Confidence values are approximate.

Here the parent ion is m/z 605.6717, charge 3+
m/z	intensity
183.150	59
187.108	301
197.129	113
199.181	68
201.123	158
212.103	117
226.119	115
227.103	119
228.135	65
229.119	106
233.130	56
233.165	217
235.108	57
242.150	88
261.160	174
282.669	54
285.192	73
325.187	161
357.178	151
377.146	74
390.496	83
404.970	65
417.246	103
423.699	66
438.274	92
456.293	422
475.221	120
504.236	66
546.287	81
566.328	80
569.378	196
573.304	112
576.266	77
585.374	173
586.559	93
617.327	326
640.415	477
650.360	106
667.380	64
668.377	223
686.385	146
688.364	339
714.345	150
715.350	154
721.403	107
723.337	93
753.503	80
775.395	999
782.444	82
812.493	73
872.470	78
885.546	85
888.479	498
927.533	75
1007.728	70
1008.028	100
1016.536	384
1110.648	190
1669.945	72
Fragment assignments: y7+ = 775.395; y8+ = 888.479; y9+ = 1016.536; y6+ = 688.364; y5+ = 617.327; b6-H2O+ = 668.377; a2+ = 233.165; b2+ = 261.160; internal PNL = 325.187; internal IS = 201.123; b6+ = 686.385; internal PN = 212.103; b5+ = 573.304; y3+ = 417.246; internal PNLL = 438.274; internal LQ = 242.150; b7-NH3+ = 782.444; y4+ = 546.287; internal PNLLQ = 566.328; b8+ = 927.533; internal NL = 228.135
Best match: IFTPNLLQISAAELER (0.99)
PTMs: none
Formula: C82H135N21O25
Calculated mass: 1813.9938 Da
Mass error: -0.3 ppm
Share of listed intensity explained: 49%
Bond coverage: 10 of 15
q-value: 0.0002
Protein's organism: Saccharomyces cerevisiae
Precursor neutral mass: 1813.993 Da
Residues whose order the peaks leave open: I1-F2, T3-N5, L14-R16

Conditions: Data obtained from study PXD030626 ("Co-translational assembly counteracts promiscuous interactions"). The sample derives from Saccharomyces cerevisiae. Experimental condition: material: affinity pull-down eluate. Proteolysis was carried out with trypsin. Instrument for these spectra: Orbitrap Fusion Lumos. The peak lists were processed by MaxQuant, which moves fragments of known charge to their 1+ m/z.